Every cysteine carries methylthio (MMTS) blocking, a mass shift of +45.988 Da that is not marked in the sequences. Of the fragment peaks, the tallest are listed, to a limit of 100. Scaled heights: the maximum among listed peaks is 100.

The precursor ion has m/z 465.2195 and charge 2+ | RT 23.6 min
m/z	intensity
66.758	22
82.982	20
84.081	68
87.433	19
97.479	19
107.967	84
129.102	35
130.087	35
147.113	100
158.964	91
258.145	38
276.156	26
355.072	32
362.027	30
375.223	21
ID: [Gln->pyro-Glu]-QSNNQVEK
Match confidence: highly likely, 90%
Modified residues: cyclisation to pyroglutamate on the N-terminus | Calculated monoisotopic mass: 928.4250 Da | Explained intensity: 51% | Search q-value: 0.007 | From protein: Protein transport protein SSS1 (SSS1, P35179) | Protein positions: 13-20 | Taxon: Saccharomyces cerevisiae | Order not fixed by the main ion series: Q1-Q5
Matched peaks: immonium K-NH3 at 84.08, y1-H2O at 129.10, y1-NH3 at 130.09, y1 at 147.11, y2-H2O at 258.15, y2 at 276.16, y3 at 375.22

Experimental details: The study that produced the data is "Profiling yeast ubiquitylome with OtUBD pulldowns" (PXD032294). Biological source: Saccharomyces cerevisiae. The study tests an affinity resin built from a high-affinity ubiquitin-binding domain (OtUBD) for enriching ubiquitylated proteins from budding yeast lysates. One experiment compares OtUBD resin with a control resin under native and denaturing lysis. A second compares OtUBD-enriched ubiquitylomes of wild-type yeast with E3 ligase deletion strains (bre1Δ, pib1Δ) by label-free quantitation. Conditions of this sample: material: whole cell lysate, affinity pulldown eluate; medium: YPD; time: mid-exponential phase. Digestion of the proteins employed trypsin. Data acquired on Q Exactive.